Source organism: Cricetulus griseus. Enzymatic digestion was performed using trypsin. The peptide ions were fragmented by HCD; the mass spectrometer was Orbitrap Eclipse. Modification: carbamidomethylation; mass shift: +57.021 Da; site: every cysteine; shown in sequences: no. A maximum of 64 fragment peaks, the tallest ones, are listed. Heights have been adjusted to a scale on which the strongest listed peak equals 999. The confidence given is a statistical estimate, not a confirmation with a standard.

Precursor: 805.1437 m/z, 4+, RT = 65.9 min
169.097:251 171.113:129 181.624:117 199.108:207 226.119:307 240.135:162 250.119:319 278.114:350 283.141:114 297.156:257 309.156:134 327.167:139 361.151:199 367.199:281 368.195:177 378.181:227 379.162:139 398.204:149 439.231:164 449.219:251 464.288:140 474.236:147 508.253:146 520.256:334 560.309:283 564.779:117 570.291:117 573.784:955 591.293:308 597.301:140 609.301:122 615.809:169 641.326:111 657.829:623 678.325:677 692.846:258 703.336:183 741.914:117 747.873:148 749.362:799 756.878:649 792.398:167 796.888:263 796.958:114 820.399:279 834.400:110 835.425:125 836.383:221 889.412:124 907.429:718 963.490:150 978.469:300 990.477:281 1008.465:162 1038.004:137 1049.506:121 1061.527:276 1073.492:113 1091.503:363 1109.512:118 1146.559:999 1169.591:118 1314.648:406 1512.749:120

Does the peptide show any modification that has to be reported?
Nope.

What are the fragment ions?
y3 378.181
y4 449.219
y5 520.256
y6 591.293
y7 678.325
y8 749.362
y9 820.399
y11 978.469
y12 1049.506
y13 1146.559
y13 2+ 573.784
y14 2+ 609.301
y15 1314.648
y15 2+ 657.829
y17 1512.749
y17 2+ 756.878
y18 2+ 792.398
b2 278.114
b3 379.162
b8 836.383
b10 1008.465
b11 1109.512
y13-H2O 2+ 564.779
y17-H2O 2+ 747.873
b3-H2O 361.151
b4-H2O 474.236
b9-H2O 889.412
b11-H2O 1091.503
a2 250.119
int AP 169.097
int TP-CO 171.113
int TP 199.108
int PQ 226.119
int APA 240.135
int PQA 297.156
int TPQ-H2O 309.156
int TPQ 327.167
int APTP 367.199
int PQAA 368.195
int TPQA 398.204
int PQAAA 439.231

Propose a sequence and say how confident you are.
1. NYTLDSAAATTPQAAASAPTPAPAASAASAAACAK 0.99

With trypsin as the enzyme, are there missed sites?
There are none.

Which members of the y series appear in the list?
y3, y4, y5, y6, y7, y8, y9, y11, y12, y13, y14, y15, y17 and y18.

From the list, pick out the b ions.
b2, b3, b8, b10 and b11.